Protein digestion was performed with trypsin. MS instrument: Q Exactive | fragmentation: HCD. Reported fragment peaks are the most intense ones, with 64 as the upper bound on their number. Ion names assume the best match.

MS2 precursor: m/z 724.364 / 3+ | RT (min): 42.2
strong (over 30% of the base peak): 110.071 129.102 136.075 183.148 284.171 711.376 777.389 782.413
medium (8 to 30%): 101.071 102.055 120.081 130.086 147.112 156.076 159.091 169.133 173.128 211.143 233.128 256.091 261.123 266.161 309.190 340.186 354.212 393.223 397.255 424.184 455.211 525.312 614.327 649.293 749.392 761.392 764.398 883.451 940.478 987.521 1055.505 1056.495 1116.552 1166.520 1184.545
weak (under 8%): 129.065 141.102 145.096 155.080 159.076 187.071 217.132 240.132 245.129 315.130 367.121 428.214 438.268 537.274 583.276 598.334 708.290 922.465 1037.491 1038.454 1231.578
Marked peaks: {"y1": 147.112, "y2": 284.171, "y3": 397.255, "y4": 525.312, "y6": 711.376, "y7": 782.413, "y8": 883.451, "y9": 940.478, "y10": 1055.505, "y11": 1184.545, "b4": 354.212, "b6": 614.327, "b7": 777.389, "b9": 987.521, "b10": 1116.552, "b11": 1231.578, "y1-H2O": 129.102, "y1-NH3": 130.086, "y2-H2O": 266.161, "y7-H2O": 764.398, "y9-H2O": 922.465, "y10-H2O": 1037.491, "y11-H2O": 1166.520, "a7": 749.392, "internal AG": 129.065, "internal GP": 155.080, "internal GT": 159.076, "internal PL-CO": 183.148, "internal GE": 187.071, "internal PL": 211.143, "internal P(+15.99)F-CO": 233.128, "internal P(+15.99)F": 261.123, "internal GEQ": 315.130, "internal PLE": 340.186, "internal P(+15.99)FY": 424.184, "internal GEQL": 428.214, "internal PLED": 455.211, "immonium Q": 101.071, "immonium E": 102.055, "immonium H": 110.071, "immonium F": 120.081, "immonium Y": 136.075}
Interpretation: KGPAP(+15.99)FYPLEDGTAGEQLHK (0.60); else KGPAPFYP(+15.99)LEDGTAGEQLHK (0.10)
The peaks do not settle the modification site.